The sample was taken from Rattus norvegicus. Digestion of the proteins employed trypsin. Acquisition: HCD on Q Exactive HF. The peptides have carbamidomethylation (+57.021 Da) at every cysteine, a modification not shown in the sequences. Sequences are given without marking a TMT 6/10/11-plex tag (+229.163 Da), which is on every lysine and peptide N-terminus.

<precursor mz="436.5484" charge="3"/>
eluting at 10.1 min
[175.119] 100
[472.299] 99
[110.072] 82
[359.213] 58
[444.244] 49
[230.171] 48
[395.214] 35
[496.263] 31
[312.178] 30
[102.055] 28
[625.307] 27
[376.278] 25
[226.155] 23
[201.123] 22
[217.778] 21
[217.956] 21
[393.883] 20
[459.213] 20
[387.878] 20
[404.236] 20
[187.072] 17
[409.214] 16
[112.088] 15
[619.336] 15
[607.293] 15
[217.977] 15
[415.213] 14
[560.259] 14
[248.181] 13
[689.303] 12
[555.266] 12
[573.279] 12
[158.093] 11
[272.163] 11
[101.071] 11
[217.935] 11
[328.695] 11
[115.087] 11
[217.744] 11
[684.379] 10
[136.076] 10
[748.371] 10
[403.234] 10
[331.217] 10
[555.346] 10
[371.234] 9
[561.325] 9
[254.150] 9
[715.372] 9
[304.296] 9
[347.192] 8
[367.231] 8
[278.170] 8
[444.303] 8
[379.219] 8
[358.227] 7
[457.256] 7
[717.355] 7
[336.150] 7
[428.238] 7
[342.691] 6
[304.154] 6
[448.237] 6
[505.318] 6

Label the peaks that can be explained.
175.12 y1, 472.30 b2, 110.07 H immonium, 359.21 b1, 230.17 intact tag, 395.21 y3-64, 496.26 y4-64, 312.18 y2, 102.06 E immonium, 625.31 y5-64, 459.21 y3, 112.09 R-17 immonium, 619.34 b3, 415.21 prec-64^3, 560.26 y4, 689.30 y5, 158.09 y1-17, 684.38 b4-64, 748.37 b4, 331.22 a1, 444.30 a2, 336.15 y5-18^2

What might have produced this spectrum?
ELM[+15.9949]ETM[+15.9949]HR, probability 0.99

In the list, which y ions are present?
y1, y2, y3, y4 and y5.

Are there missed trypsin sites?
There are none.